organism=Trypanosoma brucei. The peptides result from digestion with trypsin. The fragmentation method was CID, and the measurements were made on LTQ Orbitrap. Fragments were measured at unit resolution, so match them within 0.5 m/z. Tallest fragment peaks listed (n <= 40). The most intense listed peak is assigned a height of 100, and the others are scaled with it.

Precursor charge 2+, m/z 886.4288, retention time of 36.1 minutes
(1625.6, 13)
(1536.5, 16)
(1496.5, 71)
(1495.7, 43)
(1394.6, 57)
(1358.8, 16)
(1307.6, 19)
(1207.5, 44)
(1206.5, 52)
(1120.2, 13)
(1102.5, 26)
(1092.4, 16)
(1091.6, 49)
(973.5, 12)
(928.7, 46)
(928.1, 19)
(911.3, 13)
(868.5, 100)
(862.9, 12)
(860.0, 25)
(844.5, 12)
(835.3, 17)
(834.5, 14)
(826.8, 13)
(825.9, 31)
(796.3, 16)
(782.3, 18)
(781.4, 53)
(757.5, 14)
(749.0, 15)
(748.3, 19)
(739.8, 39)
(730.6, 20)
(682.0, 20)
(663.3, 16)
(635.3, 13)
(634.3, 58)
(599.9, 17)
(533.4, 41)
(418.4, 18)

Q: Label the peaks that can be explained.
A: 418.4 = y4 | 533.4 = y5 | 634.3 = y6 | 781.4 = y7 | 1091.6 = y9 | 1206.5 = y10 | 1307.6 = y11 | 1394.6 = y12 | 1495.7 = y13 | 748.3 = y13++ | 844.5 = b7 | 1625.6 = b14 | 663.3 = b6-H2O | 973.5 = b8-H2O | 635.3 = y6 isotope | 782.3 = y7 isotope | 1092.4 = y9 isotope | 1207.5 = y10 isotope

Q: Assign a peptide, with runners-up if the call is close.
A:
* YLTSTDYFFTDTVAK [0.99]